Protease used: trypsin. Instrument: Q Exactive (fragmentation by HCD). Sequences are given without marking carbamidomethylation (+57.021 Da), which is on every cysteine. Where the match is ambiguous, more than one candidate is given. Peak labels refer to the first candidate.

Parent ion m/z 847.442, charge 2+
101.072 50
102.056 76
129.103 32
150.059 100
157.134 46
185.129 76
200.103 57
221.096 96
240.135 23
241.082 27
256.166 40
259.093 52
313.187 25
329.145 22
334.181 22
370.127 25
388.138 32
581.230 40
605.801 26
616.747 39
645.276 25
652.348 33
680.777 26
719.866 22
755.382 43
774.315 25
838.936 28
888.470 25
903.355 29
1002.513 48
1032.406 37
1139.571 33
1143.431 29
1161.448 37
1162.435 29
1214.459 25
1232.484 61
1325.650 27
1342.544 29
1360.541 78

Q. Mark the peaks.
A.
y5: 652.348
y7 +HV: 888.470
y8 +N: 1002.513
y9 +H: 1139.571
y10 2+ +A: 605.801
y11 +D: 1325.650
y12 2+ +L: 719.866
y13 2+ +A: 755.382
b2 +AI: 185.129
b3 +A: 256.166
a2: 157.134
parent-NH3 2+: 838.936

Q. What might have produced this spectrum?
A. AIALDAHNHVLYSNR
Est. probability: 99%
Not ruled out: nothing close